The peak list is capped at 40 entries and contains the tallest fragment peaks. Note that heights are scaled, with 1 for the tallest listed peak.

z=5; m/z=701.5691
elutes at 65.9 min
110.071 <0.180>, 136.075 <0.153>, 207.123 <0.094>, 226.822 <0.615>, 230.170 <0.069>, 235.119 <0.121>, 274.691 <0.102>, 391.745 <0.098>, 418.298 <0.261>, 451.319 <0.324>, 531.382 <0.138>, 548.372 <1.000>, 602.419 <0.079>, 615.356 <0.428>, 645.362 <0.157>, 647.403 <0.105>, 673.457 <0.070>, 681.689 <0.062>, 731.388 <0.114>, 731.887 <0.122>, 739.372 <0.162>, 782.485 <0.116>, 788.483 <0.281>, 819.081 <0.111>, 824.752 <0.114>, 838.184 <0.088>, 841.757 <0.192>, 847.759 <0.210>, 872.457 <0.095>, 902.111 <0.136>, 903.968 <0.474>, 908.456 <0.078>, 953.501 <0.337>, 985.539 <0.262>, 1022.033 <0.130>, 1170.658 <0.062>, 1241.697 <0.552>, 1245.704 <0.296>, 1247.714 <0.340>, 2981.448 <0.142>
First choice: [TMTpro]-LTQEQLDNFRQEVHGN[Deamidated]GLSSYPHPK[TMTpro]
Posterior probability: 85%
Precursor mass error: +0.0 ppm; Bond coverage: 10 of 24; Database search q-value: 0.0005; Precursor neutral mass: 3502.809 Da
Interpreted peaks: imm H 110.07, imm Y 136.08, internal PH-CO 207.12, internal PH 235.12, y2^2 274.69, y4^2 391.75, b1 418.30, y1 451.32, y2 548.37, y9^2 645.36, b3 647.40, b14^3 681.69, y11^2 731.39, y11^2 isotope 731.89, y4 782.49, b19^3 824.75, b12^2 903.97, b13^2 953.50, b14^2 1022.03

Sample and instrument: Peptides were generated by digestion with trypsin. Instrument used: Orbitrap Fusion Lumos.